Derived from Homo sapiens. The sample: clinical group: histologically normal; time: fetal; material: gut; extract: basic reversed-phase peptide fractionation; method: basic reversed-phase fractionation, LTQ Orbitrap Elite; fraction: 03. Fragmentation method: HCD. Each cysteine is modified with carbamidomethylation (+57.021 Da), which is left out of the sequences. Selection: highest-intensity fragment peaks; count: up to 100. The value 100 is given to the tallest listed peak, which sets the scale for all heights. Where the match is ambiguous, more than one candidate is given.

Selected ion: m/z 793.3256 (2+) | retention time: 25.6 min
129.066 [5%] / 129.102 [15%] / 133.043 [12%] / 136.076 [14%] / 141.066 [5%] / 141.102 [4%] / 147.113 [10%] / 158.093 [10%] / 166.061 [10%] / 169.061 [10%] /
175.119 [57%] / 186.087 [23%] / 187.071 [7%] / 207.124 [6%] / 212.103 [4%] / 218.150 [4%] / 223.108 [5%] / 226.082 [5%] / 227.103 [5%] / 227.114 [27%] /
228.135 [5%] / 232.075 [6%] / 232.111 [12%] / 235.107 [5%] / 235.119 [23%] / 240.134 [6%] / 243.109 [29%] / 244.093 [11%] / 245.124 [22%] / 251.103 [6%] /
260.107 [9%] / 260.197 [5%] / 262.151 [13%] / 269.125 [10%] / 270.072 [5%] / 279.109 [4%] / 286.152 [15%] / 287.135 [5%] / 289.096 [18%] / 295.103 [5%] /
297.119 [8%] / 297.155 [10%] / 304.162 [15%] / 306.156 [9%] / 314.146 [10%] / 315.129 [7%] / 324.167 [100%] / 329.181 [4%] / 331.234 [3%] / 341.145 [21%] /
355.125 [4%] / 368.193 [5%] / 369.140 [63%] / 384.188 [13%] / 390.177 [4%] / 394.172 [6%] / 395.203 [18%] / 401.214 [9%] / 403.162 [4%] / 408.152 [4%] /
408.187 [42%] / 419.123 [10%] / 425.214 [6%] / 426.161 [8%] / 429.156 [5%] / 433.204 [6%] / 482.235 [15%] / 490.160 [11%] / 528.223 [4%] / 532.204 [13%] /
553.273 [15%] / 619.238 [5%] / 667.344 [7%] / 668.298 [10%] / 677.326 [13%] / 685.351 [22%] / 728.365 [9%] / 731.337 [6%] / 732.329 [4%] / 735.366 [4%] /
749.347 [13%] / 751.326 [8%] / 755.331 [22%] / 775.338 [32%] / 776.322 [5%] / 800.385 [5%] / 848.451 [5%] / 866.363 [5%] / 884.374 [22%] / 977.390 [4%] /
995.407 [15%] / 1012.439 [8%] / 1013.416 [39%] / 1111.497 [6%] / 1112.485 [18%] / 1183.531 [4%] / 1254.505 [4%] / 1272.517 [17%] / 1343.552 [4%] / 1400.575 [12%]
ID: GQGACVQ[Deamidated]ESDASAPHA - 90%
Elemental formula: C62H96N20O27S; Matched intensity: 40%; From protein: Insulin-like growth factor-binding protein 1 (IGFBP1, P08833); Species: Homo sapiens; Observed mass: 1584.637 Da; Order not fixed by the main ion series: G1-Q2, H15-A16
Fragment assignments:
imm C(cam): 133.04
a2: 158.09
b2-NH3: 169.06
b2: 186.09
b3-NH3: 226.08
y2: 227.11
b3: 243.11
a4: 286.15
internal-GAC: 289.10
b4-NH3: 297.12
y3-H2O: 306.16
b4: 314.15
y3: 324.17
y4: 395.20
y5: 482.24
y6: 553.27
y7: 668.30
y8: 755.33
y9-H2O: 866.36
y9: 884.37
y10-H2O: 995.41
y10: 1013.42
y11: 1112.49
y12-H2O: 1254.51
y12: 1272.52
y13: 1343.55
y14: 1400.58